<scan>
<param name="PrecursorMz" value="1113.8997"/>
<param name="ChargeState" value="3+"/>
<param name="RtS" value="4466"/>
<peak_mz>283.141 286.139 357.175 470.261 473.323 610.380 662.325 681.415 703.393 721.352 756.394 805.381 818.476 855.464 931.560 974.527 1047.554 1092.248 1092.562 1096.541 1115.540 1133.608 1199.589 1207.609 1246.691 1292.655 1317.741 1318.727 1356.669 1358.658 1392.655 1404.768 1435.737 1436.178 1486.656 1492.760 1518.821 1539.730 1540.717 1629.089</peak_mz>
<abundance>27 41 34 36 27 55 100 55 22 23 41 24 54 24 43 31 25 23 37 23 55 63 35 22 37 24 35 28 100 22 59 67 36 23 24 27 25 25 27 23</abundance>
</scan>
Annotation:
- y_8, 1047.55
- y_11 +ALS, 1318.73
- y_12++ +S, 703.39
- y_13 +L, 1518.82
- y_21++, 1207.61
- y_23++ +VA, 1292.66
- y_26++ +TNA, 1435.74
- b_3 +VAD, 286.14
- b_4 +A, 357.18
- b_5 +L, 470.26
- b_8 +TNA, 756.39
- b_9 +V, 855.46
- b_14, 1392.66
- b_15 +M[Oxidation], 1539.73
- b_27-NH3++, 1356.67
- parent-CH4SO+++, 1092.56
- PNA internal, 283.14
Possible peptides: {"VADALTNAVAHVDDM[Oxidation]PNALSALSDLHAHK[Carboxymethyl]LR": "outside chance"}
Precursor neutral mass: 3338.677 Da

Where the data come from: The material is from Homo sapiens. Experimental condition: material: wound fluid; clinical group: fingertip amputation wound; treatment: silicone finger cap. Cleavage enzyme: trypsin. Acquisition instrument: Q Exactive HF.